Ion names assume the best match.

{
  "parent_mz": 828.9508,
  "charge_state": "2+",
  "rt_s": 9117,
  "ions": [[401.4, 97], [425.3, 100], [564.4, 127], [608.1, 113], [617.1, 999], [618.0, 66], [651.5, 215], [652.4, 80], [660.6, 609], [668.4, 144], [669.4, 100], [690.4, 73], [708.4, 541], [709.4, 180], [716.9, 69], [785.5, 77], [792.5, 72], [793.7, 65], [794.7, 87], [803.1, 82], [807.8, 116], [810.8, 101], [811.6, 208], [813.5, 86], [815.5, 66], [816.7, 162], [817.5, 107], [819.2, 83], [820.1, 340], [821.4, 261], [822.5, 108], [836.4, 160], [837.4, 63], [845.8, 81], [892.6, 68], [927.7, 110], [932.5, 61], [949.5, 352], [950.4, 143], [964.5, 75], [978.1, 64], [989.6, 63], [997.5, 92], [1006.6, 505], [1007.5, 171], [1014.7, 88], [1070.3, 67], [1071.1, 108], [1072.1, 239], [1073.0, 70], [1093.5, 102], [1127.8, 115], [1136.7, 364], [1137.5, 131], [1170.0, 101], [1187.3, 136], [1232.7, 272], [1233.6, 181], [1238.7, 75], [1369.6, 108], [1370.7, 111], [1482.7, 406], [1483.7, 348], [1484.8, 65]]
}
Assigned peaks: 401.4 (y3); 564.4 (y4); 708.4 (y6); 821.4 (y7); 892.6 (y8); 1006.6 (y9); 1232.7 (y11); 617.1 (y11++); 660.6 (y12++); 716.9 (y13++); 425.3 (b4); 836.4 (b8); 949.5 (b9); 1093.5 (b11); 1369.6 (b13); 1482.7 (b14); 690.4 (y6-H2O); 932.5 (b9-NH3); 1238.7 (b12-H2O); 651.5 (y5 or b6); 820.1 (prec-H2O++); 709.4 (y6 isotope); 822.5 (y7 isotope); 837.4 (b8 isotope); 950.4 (b9 isotope); 1007.5 (y9 isotope); 1233.6 (y11 isotope); 1370.7 (b13 isotope); 1483.7 (b14 isotope)
Peptide candidates:
- (pyro)-QLLSPENALGSYLIR [very high]
Chemical formula: C75H121N19O23 | Error: -0.7 ppm | Intensity explained: 64% | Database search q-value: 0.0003 | Precursor neutral mass: 1655.887 Da

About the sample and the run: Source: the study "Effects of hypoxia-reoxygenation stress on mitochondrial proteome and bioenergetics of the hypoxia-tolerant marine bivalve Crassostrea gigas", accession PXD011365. The sample is from Magallana gigas. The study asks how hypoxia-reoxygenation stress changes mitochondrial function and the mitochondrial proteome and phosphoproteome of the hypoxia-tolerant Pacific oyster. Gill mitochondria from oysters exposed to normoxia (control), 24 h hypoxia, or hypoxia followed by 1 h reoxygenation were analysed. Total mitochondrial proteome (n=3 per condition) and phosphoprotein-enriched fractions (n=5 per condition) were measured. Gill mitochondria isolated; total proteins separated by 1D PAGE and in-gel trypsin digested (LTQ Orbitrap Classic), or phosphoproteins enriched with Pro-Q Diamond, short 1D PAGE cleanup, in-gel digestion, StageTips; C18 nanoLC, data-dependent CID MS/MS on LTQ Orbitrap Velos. Sample conditions: material: gill mitochondria; extract: phosphoprotein-enriched mitochondrial proteins. The proteins were cleaved with trypsin. The data were collected using CID fragmentation. The fragment scans are low resolution (about ±0.5 m/z).